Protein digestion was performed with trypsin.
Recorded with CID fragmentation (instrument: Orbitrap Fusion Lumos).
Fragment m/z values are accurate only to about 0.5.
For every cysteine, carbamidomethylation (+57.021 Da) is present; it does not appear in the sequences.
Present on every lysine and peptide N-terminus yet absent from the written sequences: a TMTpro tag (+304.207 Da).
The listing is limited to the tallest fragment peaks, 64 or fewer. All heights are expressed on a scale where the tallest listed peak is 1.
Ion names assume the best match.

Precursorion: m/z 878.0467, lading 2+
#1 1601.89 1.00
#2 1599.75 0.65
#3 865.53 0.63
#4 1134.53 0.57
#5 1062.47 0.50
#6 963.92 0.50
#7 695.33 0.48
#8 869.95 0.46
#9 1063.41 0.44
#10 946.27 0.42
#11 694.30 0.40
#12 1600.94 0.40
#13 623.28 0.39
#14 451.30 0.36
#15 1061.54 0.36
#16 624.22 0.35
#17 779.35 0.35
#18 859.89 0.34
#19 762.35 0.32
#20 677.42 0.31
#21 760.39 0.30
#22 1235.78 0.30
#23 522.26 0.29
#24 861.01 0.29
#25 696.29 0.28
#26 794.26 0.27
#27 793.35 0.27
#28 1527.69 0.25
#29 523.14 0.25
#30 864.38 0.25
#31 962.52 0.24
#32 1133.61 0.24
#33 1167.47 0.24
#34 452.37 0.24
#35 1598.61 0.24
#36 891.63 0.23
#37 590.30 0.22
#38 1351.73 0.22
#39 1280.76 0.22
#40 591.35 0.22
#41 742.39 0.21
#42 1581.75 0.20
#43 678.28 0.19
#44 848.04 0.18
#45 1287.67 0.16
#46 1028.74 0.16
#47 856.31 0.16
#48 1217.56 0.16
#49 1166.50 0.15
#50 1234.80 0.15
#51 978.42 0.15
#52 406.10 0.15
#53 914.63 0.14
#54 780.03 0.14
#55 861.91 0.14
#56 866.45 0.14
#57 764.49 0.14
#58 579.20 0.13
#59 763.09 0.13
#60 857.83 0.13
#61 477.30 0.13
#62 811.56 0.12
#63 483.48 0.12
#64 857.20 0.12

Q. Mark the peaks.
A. b1 at 406.10 | y1 at 451.30 | b2 at 477.30 | y2 at 522.26 | b3 at 590.30 | y3 at 623.28 | b4 at 677.42 | y4 at 694.30 | b5-H2O at 760.39 | y5 at 793.35 | y6 at 864.38 | precursor-NH3²⁺ at 869.95 | b7 at 962.52 | b8 at 1061.54

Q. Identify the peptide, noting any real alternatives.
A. TALSTIAVATAK (0.99)